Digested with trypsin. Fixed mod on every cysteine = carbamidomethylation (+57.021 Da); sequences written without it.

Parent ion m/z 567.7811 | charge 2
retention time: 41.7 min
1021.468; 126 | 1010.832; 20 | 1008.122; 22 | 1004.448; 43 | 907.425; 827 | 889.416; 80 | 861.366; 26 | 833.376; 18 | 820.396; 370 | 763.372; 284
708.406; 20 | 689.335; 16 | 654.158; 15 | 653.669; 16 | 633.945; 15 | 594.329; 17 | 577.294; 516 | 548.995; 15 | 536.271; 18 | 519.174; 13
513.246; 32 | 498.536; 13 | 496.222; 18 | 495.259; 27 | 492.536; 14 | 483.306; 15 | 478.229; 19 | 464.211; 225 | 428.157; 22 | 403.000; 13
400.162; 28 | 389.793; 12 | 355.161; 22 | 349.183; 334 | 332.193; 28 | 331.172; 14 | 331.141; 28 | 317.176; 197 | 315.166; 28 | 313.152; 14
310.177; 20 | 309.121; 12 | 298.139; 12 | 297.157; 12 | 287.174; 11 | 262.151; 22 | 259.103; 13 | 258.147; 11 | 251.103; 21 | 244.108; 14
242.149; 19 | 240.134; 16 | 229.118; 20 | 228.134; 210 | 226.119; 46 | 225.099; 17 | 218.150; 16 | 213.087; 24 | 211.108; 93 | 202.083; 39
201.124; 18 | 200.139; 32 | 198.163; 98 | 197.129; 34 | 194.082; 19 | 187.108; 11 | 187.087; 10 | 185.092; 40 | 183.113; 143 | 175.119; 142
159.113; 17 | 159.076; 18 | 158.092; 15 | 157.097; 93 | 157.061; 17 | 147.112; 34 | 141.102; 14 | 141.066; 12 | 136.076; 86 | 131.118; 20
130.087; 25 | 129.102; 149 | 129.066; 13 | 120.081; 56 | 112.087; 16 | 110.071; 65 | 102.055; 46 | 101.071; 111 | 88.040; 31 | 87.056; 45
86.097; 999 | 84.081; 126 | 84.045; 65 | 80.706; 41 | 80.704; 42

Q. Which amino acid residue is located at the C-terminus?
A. It is arginine (R).

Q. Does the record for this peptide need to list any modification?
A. The answer is no.

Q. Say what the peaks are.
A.
- y1 +R, 175.119
- y2 +S, 262.151
- y3 +S, 349.183
- y4 +D, 464.211
- y5 +L, 577.294
- y6 +W, 763.372
- y7 +G, 820.396
- y8 +S, 907.425
- y9 +N, 1021.468
- b2 +LN, 228.134
- b3 +S, 315.166
- y1-NH3, 158.092
- y3-H2O, 331.172
- y8-H2O, 889.416
- y9-NH3, 1004.448
- b2-NH3, 211.108
- b3-H2O, 297.157
- b3-NH3, 298.139
- b4-NH3, 355.161
- a2, 200.139
- a3, 287.174
- internal-LD-CO, 201.124
- internal-NS, 202.083
- internal-LD, 229.118
- internal-GW, 244.108
- internal-NSG, 259.103
- internal-SGW, 331.141
- immonium L/I, 86.097
- immonium N, 87.056
- immonium D, 88.040
- immonium R-NH3, 112.087

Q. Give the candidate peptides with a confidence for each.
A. LNSGWLDSSR
Confidence: 99%

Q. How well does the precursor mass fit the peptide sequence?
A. The m/z calculates to 567.7805, so the error is +1.0 ppm.

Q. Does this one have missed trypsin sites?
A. No.

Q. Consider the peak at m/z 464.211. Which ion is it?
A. The annotation at m/z 464.211 is y4, which stands for the last 4 residues (DSSR), charge 1+.

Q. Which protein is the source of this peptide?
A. PH domain-containing protein (G4VRK9), residues 280 to 289.